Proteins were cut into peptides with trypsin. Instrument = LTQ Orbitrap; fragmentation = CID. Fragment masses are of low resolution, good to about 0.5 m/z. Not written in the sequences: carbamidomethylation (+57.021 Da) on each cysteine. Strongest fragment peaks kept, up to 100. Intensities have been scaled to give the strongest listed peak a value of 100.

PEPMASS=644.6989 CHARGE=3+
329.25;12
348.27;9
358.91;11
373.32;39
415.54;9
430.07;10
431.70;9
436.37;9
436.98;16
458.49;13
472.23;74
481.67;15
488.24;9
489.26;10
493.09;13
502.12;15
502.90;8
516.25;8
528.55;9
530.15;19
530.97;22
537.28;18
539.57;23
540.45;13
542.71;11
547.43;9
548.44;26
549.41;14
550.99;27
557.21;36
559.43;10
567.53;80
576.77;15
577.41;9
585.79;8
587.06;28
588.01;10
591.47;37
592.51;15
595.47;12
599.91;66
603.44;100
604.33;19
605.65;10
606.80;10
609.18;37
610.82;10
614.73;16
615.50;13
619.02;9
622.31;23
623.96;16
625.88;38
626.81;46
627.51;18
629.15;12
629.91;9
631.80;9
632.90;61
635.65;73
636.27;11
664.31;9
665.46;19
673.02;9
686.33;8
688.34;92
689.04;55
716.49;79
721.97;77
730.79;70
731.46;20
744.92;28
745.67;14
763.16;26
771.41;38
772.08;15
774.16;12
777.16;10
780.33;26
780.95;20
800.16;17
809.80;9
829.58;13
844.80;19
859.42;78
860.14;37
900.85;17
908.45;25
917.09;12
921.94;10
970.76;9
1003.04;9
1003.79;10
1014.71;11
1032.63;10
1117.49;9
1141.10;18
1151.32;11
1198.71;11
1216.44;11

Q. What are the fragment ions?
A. {"373.32": "y3", "472.23": "y4", "557.21": "b5", "599.91": "b11-H2O++", "603.44": "y5", "604.33": "y5 isotope", "609.18": "b11++", "665.46": "b12++", "688.34": "y12++", "716.49": "y6", "721.97": "b13-H2O++", "730.79": "b13++", "744.92": "y13++", "829.58": "y7", "859.42": "y15++", "917.09": "y16++", "1032.63": "b9"}

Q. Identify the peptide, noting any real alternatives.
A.
1. VDTQLPHIQALLMVPTR	99%

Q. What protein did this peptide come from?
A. Probable eukaryotic initiation factor 4A (Tb10.70.3290, Q38BK1), residues 93 to 109.

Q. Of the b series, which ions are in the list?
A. b5, b9, b11, b12 and b13.